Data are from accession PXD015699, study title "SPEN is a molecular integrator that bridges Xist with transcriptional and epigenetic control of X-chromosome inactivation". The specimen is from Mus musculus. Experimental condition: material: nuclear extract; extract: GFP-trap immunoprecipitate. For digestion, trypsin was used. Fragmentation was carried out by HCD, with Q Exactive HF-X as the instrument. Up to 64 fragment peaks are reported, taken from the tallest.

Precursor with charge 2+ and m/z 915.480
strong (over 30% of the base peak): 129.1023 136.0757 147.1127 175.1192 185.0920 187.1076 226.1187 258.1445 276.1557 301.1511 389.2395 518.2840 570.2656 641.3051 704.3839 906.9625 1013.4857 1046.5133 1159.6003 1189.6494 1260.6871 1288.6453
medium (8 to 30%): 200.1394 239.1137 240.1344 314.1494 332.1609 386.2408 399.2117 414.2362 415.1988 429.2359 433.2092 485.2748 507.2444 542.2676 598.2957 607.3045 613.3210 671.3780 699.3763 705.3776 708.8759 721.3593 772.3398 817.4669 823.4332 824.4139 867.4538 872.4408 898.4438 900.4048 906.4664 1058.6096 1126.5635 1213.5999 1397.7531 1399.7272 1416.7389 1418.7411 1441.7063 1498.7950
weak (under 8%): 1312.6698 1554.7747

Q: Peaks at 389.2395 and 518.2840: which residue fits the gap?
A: It works out to 129.0445, which fits glutamate (E) (residue mass 129.0426).

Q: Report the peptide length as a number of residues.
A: Peptide length = 16 residues.

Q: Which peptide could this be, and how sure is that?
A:
  PSFTHAMQLLSVEIEK, 0.99

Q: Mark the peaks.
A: [(129.1023, "y1-18"), (147.1127, "y1"), (258.1445, "y2-18"), (276.1557, "y2"), (641.3051, "b6"), (187.1076, "int SV"), (1260.6871, "y11"), (518.2840, "y4"), (704.3839, "y6"), (389.2395, "y3"), (1013.4857, "b9"), (1189.6494, "y10"), (906.9625, "precursor-17(2+)"), (185.0920, "b2"), (570.2656, "b5"), (900.4048, "b8"), (598.2957, "b11-18(2+)"), (1126.5635, "b10"), (1397.7531, "y12"), (1441.7063, "b13"), (699.3763, "y12(2+)"), (906.4664, "precursor-18(2+)"), (721.3593, "b13(2+)"), (772.3398, "b7"), (314.1494, "b3-18"), (817.4669, "y7"), (433.2092, "b4"), (239.1137, "int TH"), (1213.5999, "b11"), (607.3045, "b11(2+)"), (507.2444, "b9(2+)"), (1058.6096, "y9"), (415.1988, "b4-18"), (823.4332, "y14(2+)"), (332.1609, "b3"), (1498.7950, "y13"), (429.2359, "int LSVE"), (1312.6698, "b12")]

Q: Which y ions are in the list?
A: y1, y2, y3, y4, y6, y7, y9, y10, y11, y12, y13 and y14.

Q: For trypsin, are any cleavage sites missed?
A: No missed cleavages.